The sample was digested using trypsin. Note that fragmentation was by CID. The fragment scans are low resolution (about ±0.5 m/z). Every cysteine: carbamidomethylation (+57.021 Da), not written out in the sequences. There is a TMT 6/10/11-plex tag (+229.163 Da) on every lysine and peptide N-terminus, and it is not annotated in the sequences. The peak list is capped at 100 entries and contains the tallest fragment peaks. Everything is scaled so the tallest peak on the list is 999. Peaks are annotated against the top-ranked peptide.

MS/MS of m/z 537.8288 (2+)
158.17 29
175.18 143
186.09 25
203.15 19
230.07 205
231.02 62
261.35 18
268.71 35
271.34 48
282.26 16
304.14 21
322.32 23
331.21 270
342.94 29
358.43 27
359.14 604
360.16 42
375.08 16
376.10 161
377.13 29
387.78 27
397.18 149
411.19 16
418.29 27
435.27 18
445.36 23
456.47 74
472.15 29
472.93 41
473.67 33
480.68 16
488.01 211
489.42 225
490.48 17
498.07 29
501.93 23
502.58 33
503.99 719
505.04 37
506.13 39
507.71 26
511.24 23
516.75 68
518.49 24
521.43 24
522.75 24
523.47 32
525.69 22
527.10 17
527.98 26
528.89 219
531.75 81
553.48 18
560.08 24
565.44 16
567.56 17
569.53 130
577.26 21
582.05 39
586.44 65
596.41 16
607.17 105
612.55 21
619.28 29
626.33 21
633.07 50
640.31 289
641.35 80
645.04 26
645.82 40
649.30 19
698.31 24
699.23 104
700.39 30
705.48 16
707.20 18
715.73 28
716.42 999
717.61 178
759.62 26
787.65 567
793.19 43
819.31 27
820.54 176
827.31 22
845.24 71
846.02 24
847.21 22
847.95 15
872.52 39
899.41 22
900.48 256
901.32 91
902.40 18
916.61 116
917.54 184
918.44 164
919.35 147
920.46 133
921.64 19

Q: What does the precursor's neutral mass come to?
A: 1073.643 Da, from (m/z − 1.00728) × 2.

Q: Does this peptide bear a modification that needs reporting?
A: None to report.

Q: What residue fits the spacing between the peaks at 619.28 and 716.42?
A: For a gap of 97.14, the match is proline (P), with residue mass 97.05.

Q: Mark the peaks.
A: y1 +R at 175.18 | y5 at 619.28 | y6 +P at 716.42 | b1 +E at 359.14 | b3 +PL at 569.53 | b4 +A at 640.31 | b5 +F at 787.65 | b6 +L at 900.48 | y3-NH3 at 418.29 | a1 at 331.21 | parent-H2O^2+ at 528.89 | b1 isotope at 360.16 | b4 isotope at 641.35 | y6 isotope at 717.61 | b6 isotope at 901.32

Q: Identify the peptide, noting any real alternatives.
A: EPLAFLR
Confidence in the match: almost certain, 98%
Competing matches: nothing close